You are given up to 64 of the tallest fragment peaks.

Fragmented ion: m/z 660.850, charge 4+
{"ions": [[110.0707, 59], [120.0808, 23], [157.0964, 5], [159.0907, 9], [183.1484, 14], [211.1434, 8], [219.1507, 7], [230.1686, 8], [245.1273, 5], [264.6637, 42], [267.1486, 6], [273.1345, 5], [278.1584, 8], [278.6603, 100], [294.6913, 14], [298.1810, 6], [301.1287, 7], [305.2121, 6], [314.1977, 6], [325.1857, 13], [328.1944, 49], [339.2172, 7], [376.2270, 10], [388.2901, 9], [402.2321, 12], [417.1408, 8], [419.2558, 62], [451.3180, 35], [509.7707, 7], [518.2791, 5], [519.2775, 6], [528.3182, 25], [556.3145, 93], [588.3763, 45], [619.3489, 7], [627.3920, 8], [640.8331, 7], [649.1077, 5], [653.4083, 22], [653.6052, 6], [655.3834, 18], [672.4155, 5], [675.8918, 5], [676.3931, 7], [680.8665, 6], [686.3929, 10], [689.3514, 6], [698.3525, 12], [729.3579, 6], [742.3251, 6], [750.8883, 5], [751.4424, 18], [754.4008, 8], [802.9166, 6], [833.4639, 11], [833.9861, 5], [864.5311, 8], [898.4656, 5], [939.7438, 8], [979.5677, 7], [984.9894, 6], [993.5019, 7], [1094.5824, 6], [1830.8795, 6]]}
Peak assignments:
110.0707 H immonium
120.0808 F immonium
159.0907 W immonium
183.1484 int(PI-CO)
211.1434 int(PI)
273.1345 int(NW-CO)
278.6603 b2^2
294.6913 y2^2
301.1287 int(NW)
305.2121 tag ion
325.1857 int(PIN)
328.1944 b3^2
376.2270 y3^2
417.1408 int(WDD)
419.2558 b1
451.3180 y1
509.7707 b6-H2O^2
528.3182 a2
556.3145 b2
588.3763 y2
627.3920 a3
640.8331 y7^2
655.3834 b3
680.8665 b9^2
751.4424 y3
754.4008 y9^2
802.9166 y10^2
864.5311 y4
984.9894 y13-NH3^2
993.5019 y13^2
1094.5824 y6
Likeliest peptide: (tmtpro)-NHVFFSPINWDDLYHK(tmtpro)
Confidence: very strong
Other possibilities: n/a
PTMs: a TMTpro tag on the N-terminus and a TMTpro tag on K16
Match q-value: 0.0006
Protein: Serine/threonine-protein kinase Sgk2 (SGK2, Q9HBY8)
Position in protein: 288-303
Protein's organism: Homo sapiens
Stretches of unproven order: F4-S6, I8-N9

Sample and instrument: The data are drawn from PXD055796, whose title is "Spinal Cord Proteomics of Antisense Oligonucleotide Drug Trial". The sample is from Homo sapiens. Urea lysis, LysC/trypsin digestion, HLB desalting, TMT labelling with a pooled internal standard per batch, high-pH reversed-phase offline fractionation, nano C18 180-min gradient, data-dependent HCD MS/MS on Orbitrap Astral. Sample details: run type: fraction series; material: spinal cord tissue; extract: high-pH reversed-phase peptide fraction; fraction: 25. The peptides come from proteins digested with trypsin. Acquisition details: instrument Orbitrap Astral, fragmentation HCD.